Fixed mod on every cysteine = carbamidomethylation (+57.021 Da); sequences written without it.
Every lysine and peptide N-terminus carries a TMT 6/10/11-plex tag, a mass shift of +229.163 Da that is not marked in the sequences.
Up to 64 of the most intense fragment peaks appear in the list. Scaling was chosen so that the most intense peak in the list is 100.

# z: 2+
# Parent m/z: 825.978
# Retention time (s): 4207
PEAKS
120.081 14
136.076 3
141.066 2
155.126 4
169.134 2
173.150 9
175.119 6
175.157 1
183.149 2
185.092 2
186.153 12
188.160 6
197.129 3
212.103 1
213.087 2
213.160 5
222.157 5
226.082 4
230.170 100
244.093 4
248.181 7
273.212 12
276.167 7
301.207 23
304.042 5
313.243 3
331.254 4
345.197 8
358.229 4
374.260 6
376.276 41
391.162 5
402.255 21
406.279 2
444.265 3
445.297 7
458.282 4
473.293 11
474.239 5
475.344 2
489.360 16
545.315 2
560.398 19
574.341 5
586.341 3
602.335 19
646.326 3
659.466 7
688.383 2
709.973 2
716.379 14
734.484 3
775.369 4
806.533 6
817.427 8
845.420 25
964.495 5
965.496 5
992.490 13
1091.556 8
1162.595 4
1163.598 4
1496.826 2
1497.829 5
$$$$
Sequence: ATAENEFVALK
Match confidence: 0.65
Could also be: TAAENEFVALK 0.35
Another sequence also explains some of the peaks.
Neutral mass: 1649.941 Da
Peak assignments (best match): 376.276 y1, 489.360 y2, 560.398 y3, 659.466 y4, 806.533 y5, 301.207 b1, 402.255 b2, 473.293 b3, 602.335 b4, 716.379 b5, 845.420 b6, 992.490 b7, 1091.556 b8, 1162.595 b9, 273.212 a1, 374.260 a2, 445.297 a3, 574.341 a4, 688.383 a5, 817.427 a6, 964.495 a7, 226.082 internal EN-H2O, 244.093 internal EN, 391.162 internal NEF, 120.081 imm. F, 230.170 cleaved tag, 965.496 a7 isotope, 1163.598 b9 isotope

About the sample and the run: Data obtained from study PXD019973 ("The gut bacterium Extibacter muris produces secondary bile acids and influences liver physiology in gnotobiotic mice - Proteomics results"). Organism of origin: Mus musculus. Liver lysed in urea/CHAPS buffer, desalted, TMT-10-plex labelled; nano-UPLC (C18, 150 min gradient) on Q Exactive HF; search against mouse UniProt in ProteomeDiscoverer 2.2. The sample: material: liver. The digestion used trypsin. Acquisition was done on Q Exactive HF.